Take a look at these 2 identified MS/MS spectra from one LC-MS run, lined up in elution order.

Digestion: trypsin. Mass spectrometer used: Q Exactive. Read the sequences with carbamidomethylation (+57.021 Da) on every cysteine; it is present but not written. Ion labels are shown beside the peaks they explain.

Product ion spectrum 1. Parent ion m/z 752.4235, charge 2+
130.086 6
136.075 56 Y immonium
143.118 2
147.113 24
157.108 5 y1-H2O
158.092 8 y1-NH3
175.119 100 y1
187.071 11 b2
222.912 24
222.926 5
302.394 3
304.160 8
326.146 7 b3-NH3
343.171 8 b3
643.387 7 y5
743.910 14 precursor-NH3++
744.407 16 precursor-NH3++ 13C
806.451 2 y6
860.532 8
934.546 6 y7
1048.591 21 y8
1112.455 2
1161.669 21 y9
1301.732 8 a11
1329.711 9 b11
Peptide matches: {"GERINKYNQLLR": "99%"}
Molecular formula: C65H110N22O19 | Bond coverage: 7 of 11 | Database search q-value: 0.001

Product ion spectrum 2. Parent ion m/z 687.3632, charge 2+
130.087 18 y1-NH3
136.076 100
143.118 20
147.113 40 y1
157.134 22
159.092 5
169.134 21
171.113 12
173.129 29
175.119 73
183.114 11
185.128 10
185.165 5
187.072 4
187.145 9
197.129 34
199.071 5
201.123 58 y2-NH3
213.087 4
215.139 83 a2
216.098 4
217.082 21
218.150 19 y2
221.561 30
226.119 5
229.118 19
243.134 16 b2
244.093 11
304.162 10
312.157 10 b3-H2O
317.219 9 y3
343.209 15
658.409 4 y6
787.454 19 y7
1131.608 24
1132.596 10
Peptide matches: {"EISEQELLDVAK": "99%"}
Molecular formula: C59H100N14O23 | Bond coverage: 6 of 11 | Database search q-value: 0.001